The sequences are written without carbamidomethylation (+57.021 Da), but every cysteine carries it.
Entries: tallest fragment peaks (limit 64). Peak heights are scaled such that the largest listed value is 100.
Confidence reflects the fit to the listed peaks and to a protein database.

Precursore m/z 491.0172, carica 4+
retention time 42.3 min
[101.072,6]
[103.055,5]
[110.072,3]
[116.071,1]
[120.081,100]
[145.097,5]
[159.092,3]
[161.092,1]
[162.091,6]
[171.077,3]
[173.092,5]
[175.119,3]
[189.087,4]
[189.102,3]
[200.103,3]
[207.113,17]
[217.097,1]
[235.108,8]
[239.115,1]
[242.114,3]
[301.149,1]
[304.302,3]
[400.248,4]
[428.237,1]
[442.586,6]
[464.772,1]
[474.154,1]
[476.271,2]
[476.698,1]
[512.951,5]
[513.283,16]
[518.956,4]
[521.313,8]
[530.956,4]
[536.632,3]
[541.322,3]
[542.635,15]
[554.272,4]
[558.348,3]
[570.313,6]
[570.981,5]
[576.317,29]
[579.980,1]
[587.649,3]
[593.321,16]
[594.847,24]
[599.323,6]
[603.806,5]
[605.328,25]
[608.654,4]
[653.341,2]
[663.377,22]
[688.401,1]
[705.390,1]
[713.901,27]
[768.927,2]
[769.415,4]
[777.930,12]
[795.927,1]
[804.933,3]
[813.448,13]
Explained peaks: {"y1": 175.119, "y5": 558.348, "y7(2+)": 400.248, "y8(2+)": 464.772, "y9(2+)": 521.313, "y10(2+)": 594.847, "y11(2+)": 663.377, "y11(3+)": 442.586, "y12(2+)": 713.901, "y12(3+)": 476.271, "y13(2+)": 777.930, "y13(3+)": 518.956, "y14(2+)": 813.448, "y14(3+)": 542.635, "y15(3+)": 576.317, "y16(3+)": 605.328, "b2": 235.108, "y5-17": 541.322, "y12-17(2+)": 705.390, "y13-18(2+)": 768.927, "y13-17(2+)": 769.415, "y14-17(2+)": 804.933, "b2-18": 217.097, "a2": 207.113, "internal-TA-28": 145.097, "internal-ST-28": 161.092, "internal-ST-18": 171.077, "internal-TA": 173.092, "internal-ST": 189.087, "internal-AQ": 200.103, "internal-TH": 239.115, "internal-TAQ": 301.149, "immonium Q": 101.072, "immonium H": 110.072, "immonium F": 120.081}
Rank 1: FSTAQTHFLEQLGGLRR - high, 99%
Precursor error: +6.0 ppm | Matched intensity: 77% | Bonds covered: 12 of 16 | From protein: Protein phosphatase 1 regulatory subunit 26 (PPP1R26, Q5T8A7) | Organism: Homo sapiens | Observed mass: 1960.040 Da | Order taken from the database: Q11-L12, G13-R16

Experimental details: The sample derives from Homo sapiens. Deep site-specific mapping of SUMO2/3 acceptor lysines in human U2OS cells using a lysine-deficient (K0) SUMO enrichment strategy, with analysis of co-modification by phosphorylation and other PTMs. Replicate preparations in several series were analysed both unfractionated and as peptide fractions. Conditions of this sample: strain: U2OS; material: cells; method: Q Exactive HF; fraction: F6. Proteins were cut into peptides with trypsin. Fragmentation = HCD.